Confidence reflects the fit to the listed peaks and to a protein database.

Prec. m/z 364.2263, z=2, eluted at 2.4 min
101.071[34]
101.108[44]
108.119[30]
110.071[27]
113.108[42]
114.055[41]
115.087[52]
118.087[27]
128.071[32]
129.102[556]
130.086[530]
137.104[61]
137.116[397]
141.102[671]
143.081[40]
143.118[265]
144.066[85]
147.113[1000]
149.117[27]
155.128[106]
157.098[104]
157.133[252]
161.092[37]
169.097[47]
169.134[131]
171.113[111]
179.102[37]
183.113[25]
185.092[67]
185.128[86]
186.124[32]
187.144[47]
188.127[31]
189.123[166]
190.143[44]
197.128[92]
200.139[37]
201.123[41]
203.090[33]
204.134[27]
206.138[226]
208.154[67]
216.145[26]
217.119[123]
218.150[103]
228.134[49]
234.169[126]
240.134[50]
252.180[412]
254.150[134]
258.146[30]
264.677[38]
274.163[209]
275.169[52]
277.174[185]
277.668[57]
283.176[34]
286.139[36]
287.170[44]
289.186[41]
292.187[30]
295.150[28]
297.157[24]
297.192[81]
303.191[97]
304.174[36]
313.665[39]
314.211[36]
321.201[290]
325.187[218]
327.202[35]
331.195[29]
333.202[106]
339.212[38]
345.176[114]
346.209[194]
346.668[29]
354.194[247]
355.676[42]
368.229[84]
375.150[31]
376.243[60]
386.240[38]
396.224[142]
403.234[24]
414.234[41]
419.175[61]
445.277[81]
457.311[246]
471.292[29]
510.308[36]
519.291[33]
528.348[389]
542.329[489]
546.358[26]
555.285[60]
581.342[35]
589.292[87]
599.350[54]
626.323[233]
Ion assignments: 101.108 -> imm K | 129.102 -> y1-H2O | 130.086 -> y1-NH3 | 147.113 -> y1 | 200.139 -> y2-H2O | 201.123 -> y2-NH3 | 218.150 -> y2 | 228.134 -> internal VGA | 254.150 -> internal PVG | 283.176 -> b2 | 289.186 -> y3 | 325.187 -> internal PVGA | 346.209 -> y4 | 396.224 -> internal PVGAA | 445.277 -> y5 | 510.308 -> b5 | 542.329 -> y6 | 581.342 -> b6
Best candidate: K(+57.02)PVGAAK, 55%; (+57.02)-KPVGAAK, 35%
Organism: Homo sapiens
Precursor neutral mass: 726.438 Da

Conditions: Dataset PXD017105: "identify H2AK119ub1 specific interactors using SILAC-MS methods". Sample organism: Homo sapiens. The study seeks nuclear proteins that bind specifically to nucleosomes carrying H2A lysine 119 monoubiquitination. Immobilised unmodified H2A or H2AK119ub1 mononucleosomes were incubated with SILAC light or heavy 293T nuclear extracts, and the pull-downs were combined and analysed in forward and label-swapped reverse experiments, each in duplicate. Experimental condition: strain: HEK293T; material: nuclear extract pull-down; extract: mononucleosome pull-down, in-gel digest; bait: H2AK119ub1 mononucleosome and unmodified H2A mononucleosome mixed. The protease here was trypsin. The mass spectrometer used was Q Exactive, with HCD as the fragmentation method.